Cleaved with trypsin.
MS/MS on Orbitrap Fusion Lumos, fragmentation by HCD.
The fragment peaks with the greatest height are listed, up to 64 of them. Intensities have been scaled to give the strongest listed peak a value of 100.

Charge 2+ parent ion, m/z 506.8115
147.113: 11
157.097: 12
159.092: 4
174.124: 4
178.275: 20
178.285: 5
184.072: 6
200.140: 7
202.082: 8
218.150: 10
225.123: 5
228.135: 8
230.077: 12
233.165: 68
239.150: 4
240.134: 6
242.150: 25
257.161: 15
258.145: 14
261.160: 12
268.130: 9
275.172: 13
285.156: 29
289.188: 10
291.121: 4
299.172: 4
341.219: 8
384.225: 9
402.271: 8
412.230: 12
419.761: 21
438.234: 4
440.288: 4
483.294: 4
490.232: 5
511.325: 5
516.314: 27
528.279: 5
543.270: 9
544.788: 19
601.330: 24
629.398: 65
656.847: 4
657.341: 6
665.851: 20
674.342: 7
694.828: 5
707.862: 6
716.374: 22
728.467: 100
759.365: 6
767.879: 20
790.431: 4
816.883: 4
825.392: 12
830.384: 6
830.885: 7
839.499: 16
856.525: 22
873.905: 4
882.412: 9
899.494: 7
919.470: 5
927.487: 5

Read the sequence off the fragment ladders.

The precursor at m/z 506.8115, charge 2+, has a neutral mass of 1011.608 Da.

Beginning at water plus a proton (19.018), read the y ions from the C-terminus:
y1 147.113: +128.095 = K
y2 218.150: +71.037 = A
y3 289.188: +71.038 = A
y4 402.271: +113.083 = L/I
y5 516.314: +114.043 = N
y6 629.398: +113.084 = L/I
y7 728.467: +99.069 = V
y8 856.525: +128.058 = Q
Going from the last y ion to the whole peptide (MH+): 156.09 = possibly R, or G + V

b ladder, starting at 1.007 for a proton, read from the N-terminus:
b 157.097: +156.090 = possibly R, or G + V
b 285.156: +128.059 = Q
b 384.225: +99.069 = V

That gives [gap 156.090]QVLNLAAK; these steps do not settle the rest. Each L may be isoleucine.

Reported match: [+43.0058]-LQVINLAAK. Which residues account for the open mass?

156.090 = [+43.0058]-L (calculated 156.090)
Peptide mass: 1011.608 Da (calculated).

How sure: fairly high
Marked peaks: 147.113 y1, 157.097 b1, 200.140 y2-H2O, 218.150 y2, 228.135 internal-QV, 257.161 a2, 268.130 b2-NH3, 285.156 b2, 289.188 y3, 299.172 internal-NLA, 341.219 internal-QVI, 384.225 b3, 402.271 y4, 440.288 internal-VINL, 516.314 y5, 629.398 y6, 728.467 y7, 839.499 y8-NH3, 856.525 y8